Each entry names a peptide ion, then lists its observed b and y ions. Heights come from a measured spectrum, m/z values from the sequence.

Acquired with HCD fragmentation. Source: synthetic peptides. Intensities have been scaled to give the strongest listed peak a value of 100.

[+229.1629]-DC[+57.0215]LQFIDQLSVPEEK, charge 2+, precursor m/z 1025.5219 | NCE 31
```
276.155		18 y2
345.197		2 b1
502.251		100 y4
601.319		8 y5
688.351		8 y6
746.370		17 b4
893.439		17 b5
1006.523		22 b6
1121.550		24 b7
1249.608		13 b8
1362.693		12 b9
1432.732		8 y12
1449.724		12 b10
1548.793		11 b11
```

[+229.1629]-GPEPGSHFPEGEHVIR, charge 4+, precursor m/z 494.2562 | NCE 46
```
175.119		54 y1
262.669		13 y4++
287.192		100 b1
288.203		33 y2
355.701		4 y6++
384.244		10 b2
387.271		38 y3
446.230		6 b7++
468.749		10 y8++
513.287		87 b3
524.330		31 y4
610.340		6 b4
653.373		4 y5
667.361		21 b5
710.394		35 y6
754.393		29 b6
839.437		27 y7
891.452		4 b7
936.490		31 y8
1083.558		6 y9
```

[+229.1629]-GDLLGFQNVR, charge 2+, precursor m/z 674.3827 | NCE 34
```
175.119		66 y1
274.187		11 y2
287.192		10 b1
388.230		8 y3
402.219		98 b2
515.303		50 b3
516.289		12 y4
628.387		51 b4
663.357		5 y5
685.408		100 b5
720.379		32 y6
832.477		44 b6
833.463		37 y7
946.547		83 y8
960.535		29 b7
1061.574		11 y9
1074.578		36 b8
```

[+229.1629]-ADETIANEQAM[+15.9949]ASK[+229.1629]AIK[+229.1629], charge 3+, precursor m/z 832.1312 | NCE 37
```
301.207		32 b1
376.276		100 y1
416.234		100 b2
459.331		21 y4++
489.360		31 y2
502.847		36 y5++
538.366		39 y6++
545.277		41 b3
560.397		50 y3
611.883		8 y7++
646.325		66 b4
711.431		6 y9++
759.409		65 b5
775.952		4 y10++
830.446		50 b6
832.974		13 y11++
868.492		9 y12++
917.655		11 y4
944.489		23 b7
967.998		4 b14++
1004.687		18 y5
1040.080		3 y15++
1060.059		6 b16++
1073.531		22 b8
1075.724		16 y6
1097.593		4 y16++
1201.590		11 b9
1272.627		8 b10
```

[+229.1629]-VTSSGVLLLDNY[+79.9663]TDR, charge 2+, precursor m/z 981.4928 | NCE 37
```
175.119		88 y1
290.146		10 y2
329.239		83 b1
430.286		32 b2
517.318		23 b3
604.350		21 b4
634.223		5 y4
661.372		38 b5
748.266		100 y5
760.440		63 b6
863.293		13 y6
873.524		49 b7
976.377		15 y7
986.608		27 b8
1089.461		7 y8
1099.692		10 b9
1202.545		10 y9
1214.719		15 b10
1358.635		8 y11
1633.747		11 y14
```

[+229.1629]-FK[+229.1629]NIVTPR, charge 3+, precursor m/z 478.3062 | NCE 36
```
175.119		6 y1
272.172		7 y2
367.752		13 b2++
373.219		17 y3
377.239		9 b1
424.773		81 b3++
472.288		18 y4
481.315		100 b4++
528.840		16 y7++
530.850		72 b5++
585.372		12 y5
699.415		13 y6
848.539		5 b3
```

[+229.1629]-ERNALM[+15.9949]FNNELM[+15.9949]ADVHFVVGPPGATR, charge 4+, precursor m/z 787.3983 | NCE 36
```
175.119		12 y1
276.167		1 y2
299.669		5 y6++
315.182		2 b3++
350.701		1 b4++
359.213		3 b1
404.225		1 y4
407.243		4 b5++
480.760		5 b6++
501.278		9 y5
554.295		5 b7++
569.312		14 y11++
598.331		43 y6
611.316		7 b8++
618.846		6 y12++
629.357		2 b3
655.352		100 y7
668.337		12 b9++
680.670		2 y19+++
700.394		4 b4
716.345		22 b16+++
732.859		37 b10++
754.421		94 y8
765.368		7 b17+++
789.401		34 b11++
813.478		5 b5
831.414		12 b19+++
853.489		86 y9
862.919		7 b12++
898.437		3 b13++
955.951		41 b14++
960.513		7 b6
963.481		2 y18++
991.491		5 b25+++
1000.557		84 y10
1005.485		23 b15++
1137.616		18 y11
1236.685		3 y12
1351.712		2 y13
1422.749		2 y14
```

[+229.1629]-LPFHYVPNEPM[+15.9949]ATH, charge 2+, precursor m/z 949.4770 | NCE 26
```
156.077		34 y1
257.124		15 y2
328.162		12 y3
343.254		65 b1
572.250		48 y5
587.375		7 b3
656.293		5 y11++
663.856		11 b9++
701.292		4 y6
724.434		21 b4
778.354		21 y13++
785.900		17 b11++
821.418		27 b12++
871.942		27 b13++
887.498		32 b5
912.388		64 y8
986.566		100 b6
1011.456		12 y9
1174.520		5 y10
1197.662		6 b8
1326.704		42 b9
1555.700		12 y13
1742.877		5 b13
```

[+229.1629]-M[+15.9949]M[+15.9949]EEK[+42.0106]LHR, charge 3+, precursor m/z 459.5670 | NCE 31
```
156.593		19 y2++
175.119		47 y1
213.135		16 y3++
298.187		27 y4++
312.178		82 y2
362.709		11 y5++
377.206		31 b1
425.262		100 y3
427.230		4 y6++
476.720		5 b5++
500.748		1 y7++
524.241		14 b2
595.367		63 y4
601.791		3 b7++
653.284		12 b3
724.410		19 y5
782.326		8 b4
853.453		4 y6
952.432		7 b5
1065.516		3 b6
```

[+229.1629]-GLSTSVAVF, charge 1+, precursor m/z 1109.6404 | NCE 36
```
287.192		24 b1
400.276		28 b2
487.308		32 b3
588.355		38 b4
675.387		100 b5
774.456		57 b6
845.493		60 b7
944.561		10 b8
```

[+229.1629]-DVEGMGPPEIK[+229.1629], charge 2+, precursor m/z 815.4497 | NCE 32
```
345.197		67 b1
376.276		100 y1
406.758		7 y5++
444.266		46 b2
489.360		57 y2
573.308		64 b3
618.402		8 y3
630.330		46 b4
643.355		5 y10++
715.455		48 y4
761.370		65 b5
812.508		84 y5
818.392		85 b6
869.529		90 y6
915.444		32 b7
1000.570		17 y7
1057.591		46 y8
1141.540		42 b9
1186.634		26 y9
1254.624		26 b10
1285.702		16 y10
```